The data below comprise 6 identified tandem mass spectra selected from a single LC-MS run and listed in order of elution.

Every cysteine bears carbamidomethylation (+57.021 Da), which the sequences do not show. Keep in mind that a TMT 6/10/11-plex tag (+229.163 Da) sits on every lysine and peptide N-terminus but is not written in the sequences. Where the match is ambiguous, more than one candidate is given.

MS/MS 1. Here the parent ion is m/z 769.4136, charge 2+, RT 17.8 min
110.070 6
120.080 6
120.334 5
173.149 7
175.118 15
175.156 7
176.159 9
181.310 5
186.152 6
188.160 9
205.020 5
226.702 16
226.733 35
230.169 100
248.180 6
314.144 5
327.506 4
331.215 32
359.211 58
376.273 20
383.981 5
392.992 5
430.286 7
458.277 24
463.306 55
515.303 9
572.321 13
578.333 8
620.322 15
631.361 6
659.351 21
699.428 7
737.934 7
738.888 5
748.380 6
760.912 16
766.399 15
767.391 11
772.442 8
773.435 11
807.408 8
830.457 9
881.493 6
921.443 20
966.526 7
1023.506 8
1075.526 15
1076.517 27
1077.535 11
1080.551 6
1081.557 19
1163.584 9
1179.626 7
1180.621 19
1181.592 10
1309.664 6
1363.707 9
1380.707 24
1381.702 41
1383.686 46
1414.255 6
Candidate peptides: {"EVGGSLGMDSK": "confident, 99%"}
Interpreted peaks:
- tag ion, 230.169
- a1, 331.215
- b1, 359.211
- y1, 376.273
- a2, 430.286
- b2, 458.277
- y2, 463.306
- b3, 515.303
- b4, 572.321
- y3, 578.333
- a5, 631.361
- b5, 659.351
- y5-H2O, 748.380
- parent-NH3^2+, 760.912
- y5, 766.399
- y5 M+1, 767.391
- b6, 772.442
- y7, 966.526
- b9, 1075.526
- y9, 1080.551
- y10, 1179.626

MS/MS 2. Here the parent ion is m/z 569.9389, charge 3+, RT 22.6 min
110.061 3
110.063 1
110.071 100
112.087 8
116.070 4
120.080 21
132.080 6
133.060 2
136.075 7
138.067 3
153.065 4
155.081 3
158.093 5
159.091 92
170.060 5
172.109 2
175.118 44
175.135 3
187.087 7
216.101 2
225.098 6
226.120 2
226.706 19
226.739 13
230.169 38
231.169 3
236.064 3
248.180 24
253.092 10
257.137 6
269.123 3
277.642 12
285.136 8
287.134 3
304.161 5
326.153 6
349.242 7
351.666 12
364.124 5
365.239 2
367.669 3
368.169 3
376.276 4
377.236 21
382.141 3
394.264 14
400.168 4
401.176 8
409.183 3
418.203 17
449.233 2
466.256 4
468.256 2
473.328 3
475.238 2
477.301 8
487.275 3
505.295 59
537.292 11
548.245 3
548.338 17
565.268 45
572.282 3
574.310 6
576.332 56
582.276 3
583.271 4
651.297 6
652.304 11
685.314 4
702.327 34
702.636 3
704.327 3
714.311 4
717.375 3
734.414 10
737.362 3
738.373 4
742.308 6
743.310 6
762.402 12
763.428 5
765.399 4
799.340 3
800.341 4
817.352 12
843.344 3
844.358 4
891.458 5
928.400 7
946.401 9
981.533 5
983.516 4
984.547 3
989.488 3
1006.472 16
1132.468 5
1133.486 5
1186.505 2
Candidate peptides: {"FQAWEDHFNER": "confident, 99%"}
Interpreted peaks:
- imm(H), 110.071
- imm(R-NH3), 112.087
- imm(F), 120.080
- y1-NH3, 158.093
- imm(W), 159.091
- y1, 175.118
- internal DH-CO, 225.098
- tag ion, 230.169
- tag ion M+1, 231.169
- internal DH, 253.092
- internal HF-CO, 257.137
- internal HF, 285.136
- y2-NH3, 287.134
- y2, 304.161
- a1, 349.242
- y5^2+, 351.666
- b1, 377.236
- y6-H2O^2+, 400.168
- y3-NH3, 401.176
- y6^2+, 409.183
- y3, 418.203
- a2, 477.301
- b2-H2O, 487.275
- b2, 505.295
- y4-NH3, 548.245
- a3, 548.338
- y4, 565.268
- b7^2+, 572.282
- b3, 576.332
- y5-NH3, 685.314
- y5, 702.327
- a4, 734.414
- b4, 762.402
- y6-H2O, 799.340
- y6-NH3, 800.341
- y6, 817.352
- b5, 891.458
- y7-H2O, 928.400
- y7, 946.401
- b6, 1006.472
- y8, 1132.468
- y8 M+1, 1133.486
- y9-NH3, 1186.505

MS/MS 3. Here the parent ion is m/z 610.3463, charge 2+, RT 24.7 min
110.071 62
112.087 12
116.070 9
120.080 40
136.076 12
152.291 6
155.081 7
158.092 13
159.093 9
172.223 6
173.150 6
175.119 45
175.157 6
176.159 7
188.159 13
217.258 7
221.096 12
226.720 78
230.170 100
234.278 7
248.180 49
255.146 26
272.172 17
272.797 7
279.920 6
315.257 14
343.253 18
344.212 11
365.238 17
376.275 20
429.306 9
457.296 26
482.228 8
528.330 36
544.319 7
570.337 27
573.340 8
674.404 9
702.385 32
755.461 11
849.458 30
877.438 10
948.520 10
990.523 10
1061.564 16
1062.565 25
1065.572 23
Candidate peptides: {"LTEEFVPR": "confident, 99%"}
Interpreted peaks:
- imm(R-NH3), 112.087
- imm(F), 120.080
- y1-NH3, 158.092
- y1, 175.119
- tag ion, 230.170
- y2-NH3, 255.146
- y2, 272.172
- a1, 315.257
- b1, 343.253
- b3, 573.340
- b4, 702.385
- b5, 849.458
- y7, 877.438
- b6, 948.520

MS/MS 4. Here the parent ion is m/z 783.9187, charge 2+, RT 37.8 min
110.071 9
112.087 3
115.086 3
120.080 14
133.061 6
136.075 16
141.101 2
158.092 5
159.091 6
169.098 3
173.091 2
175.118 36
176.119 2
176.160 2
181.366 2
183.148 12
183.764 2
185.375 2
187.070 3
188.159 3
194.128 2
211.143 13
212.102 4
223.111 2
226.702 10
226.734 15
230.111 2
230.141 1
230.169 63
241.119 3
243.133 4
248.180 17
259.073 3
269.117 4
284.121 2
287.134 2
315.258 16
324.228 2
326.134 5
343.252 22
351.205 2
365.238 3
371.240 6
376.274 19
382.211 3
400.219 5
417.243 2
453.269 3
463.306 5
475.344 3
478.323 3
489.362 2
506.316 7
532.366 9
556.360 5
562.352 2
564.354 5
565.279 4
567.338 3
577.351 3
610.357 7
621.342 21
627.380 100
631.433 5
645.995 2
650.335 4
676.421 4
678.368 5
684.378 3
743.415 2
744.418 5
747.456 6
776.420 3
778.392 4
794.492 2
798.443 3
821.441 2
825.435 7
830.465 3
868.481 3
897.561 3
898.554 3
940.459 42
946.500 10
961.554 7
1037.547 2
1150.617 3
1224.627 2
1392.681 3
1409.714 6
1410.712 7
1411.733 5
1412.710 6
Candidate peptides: {"LYDGFDPILER": "confident, 99%"}
Interpreted peaks:
- imm(R-NH3), 112.087
- imm(F), 120.080
- imm(Y), 136.075
- y1-NH3, 158.092
- y1, 175.118
- y1 M+1, 176.119
- internal PI-CO, 183.148
- internal PI, 211.143
- tag ion, 230.169
- internal LE, 243.133
- y2-NH3, 287.134
- a1, 315.258
- internal PIL, 324.228
- b1, 343.252
- y3-NH3, 400.219
- y3, 417.243
- internal PILE, 453.269
- a2, 478.323
- b2, 506.316
- y5-NH3, 610.357
- b3, 621.342
- y5, 627.380
- b4, 678.368
- b5, 825.435
- b6, 940.459
- y8, 946.500
- b8, 1150.617

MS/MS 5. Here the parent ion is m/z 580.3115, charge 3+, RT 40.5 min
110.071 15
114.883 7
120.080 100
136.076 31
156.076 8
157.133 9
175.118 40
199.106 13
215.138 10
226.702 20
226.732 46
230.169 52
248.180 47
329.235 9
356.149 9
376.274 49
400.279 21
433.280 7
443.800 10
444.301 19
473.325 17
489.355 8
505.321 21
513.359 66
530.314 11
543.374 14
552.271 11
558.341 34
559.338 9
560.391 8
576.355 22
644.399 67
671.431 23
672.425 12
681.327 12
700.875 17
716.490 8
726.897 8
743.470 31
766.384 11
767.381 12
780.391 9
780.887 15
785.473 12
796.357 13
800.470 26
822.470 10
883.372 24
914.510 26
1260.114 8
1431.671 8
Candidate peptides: {"LGIMVISDEVYDR": "confident, 99%"}
Interpreted peaks:
- imm(Y), 136.076
- y1, 175.118
- tag ion, 230.169
- b2, 400.279
- b3, 513.359
- y4, 552.271
- b4, 644.399
- y5, 681.327
- b5, 743.470
- y6, 796.357
- y7, 883.372

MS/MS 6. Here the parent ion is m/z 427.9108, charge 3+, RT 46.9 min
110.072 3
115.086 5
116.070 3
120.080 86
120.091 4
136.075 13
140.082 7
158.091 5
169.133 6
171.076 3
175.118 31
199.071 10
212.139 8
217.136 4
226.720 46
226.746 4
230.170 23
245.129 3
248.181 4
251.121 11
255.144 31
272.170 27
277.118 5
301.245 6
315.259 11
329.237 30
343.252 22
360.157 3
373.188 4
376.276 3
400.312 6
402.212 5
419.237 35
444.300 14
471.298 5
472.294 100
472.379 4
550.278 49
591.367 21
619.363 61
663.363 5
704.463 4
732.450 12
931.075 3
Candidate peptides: {"LEFLMFPR": "fairly confident, 85%", "IEFLMFPR": "doubtful, 15%"}
The I/L forms fit the peaks equally well.
Interpreted peaks (top candidate):
- imm(F), 120.080
- y1-NH3, 158.091
- y1, 175.118
- internal LM-CO, 217.136
- tag ion, 230.170
- internal LM, 245.129
- y2-NH3, 255.144
- y2, 272.170
- internal EF, 277.118
- a1, 315.259
- b1, 343.252
- y3-NH3, 402.212
- y3, 419.237
- a2, 444.300
- b2, 472.294
- y4, 550.278
- a3, 591.367
- b3, 619.363
- y5, 663.363
- b4, 732.450

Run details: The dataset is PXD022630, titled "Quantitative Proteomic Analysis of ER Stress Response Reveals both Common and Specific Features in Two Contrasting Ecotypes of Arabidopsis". Species sampled: Arabidopsis thaliana. Recorded for this sample: material: whole seedlings. The digestion used trypsin. Spectra from Q Exactive, fragmentation method HCD.